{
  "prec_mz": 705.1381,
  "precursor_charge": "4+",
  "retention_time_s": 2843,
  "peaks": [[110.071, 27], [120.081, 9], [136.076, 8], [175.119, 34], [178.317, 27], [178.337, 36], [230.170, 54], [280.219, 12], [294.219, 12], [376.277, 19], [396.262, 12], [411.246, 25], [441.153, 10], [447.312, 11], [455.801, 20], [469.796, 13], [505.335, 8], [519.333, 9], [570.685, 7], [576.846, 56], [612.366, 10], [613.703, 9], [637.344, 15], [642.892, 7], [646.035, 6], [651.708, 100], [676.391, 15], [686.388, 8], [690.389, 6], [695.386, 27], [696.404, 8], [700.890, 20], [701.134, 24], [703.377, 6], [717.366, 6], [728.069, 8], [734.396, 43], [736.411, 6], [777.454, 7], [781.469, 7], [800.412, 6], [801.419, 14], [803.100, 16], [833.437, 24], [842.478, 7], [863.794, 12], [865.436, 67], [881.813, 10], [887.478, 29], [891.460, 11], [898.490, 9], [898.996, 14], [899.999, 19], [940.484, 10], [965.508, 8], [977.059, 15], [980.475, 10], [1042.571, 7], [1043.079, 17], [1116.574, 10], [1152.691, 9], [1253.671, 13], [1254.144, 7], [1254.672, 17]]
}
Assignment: [+229.1629]-K[+229.1629]FGFVDAQK[+229.1629]EDMPPEHVR (high, 99%)
Modified residues: a TMT 6/10/11-plex tag on the N-terminus, a TMT 6/10/11-plex tag on K1 and a TMT 6/10/11-plex tag on K9
Calculated mass: 2816.5252 Da
Mass error: -0.7 ppm
Share of listed intensity explained: 61%
Backbone bonds with an ion: 13 of 17
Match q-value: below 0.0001
Species: Homo sapiens
Neutral mass: 2816.523 Da
Matched peaks:
imm(H): 110.071
imm(F): 120.081
y1: 175.119
whole tag: 230.170
b1(2+): 294.219
b3(2+): 396.262
y3: 411.246
b4(2+): 469.796
b5(2+): 519.333
b6(2+): 576.846
b7(2+): 612.366
y5: 637.344
b11(3+): 651.708
b8(2+): 676.391
b12(3+): 695.386
p-NH3(4+): 700.890
p-NH3(4+)+i: 701.134
y6-NH3: 717.366
y6: 734.396
b15(3+): 803.100
y12(2+): 833.437
y7: 865.436
b17(3+): 881.813
y14(2+): 940.484
b11(2+): 977.059
y8: 980.475
b12(2+): 1042.571
b6: 1152.691

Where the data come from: Sample species: Homo sapiens. Experimental condition: material: cultured cells. Digested with trypsin. Instrument and fragmentation method: Orbitrap Fusion Lumos, HCD.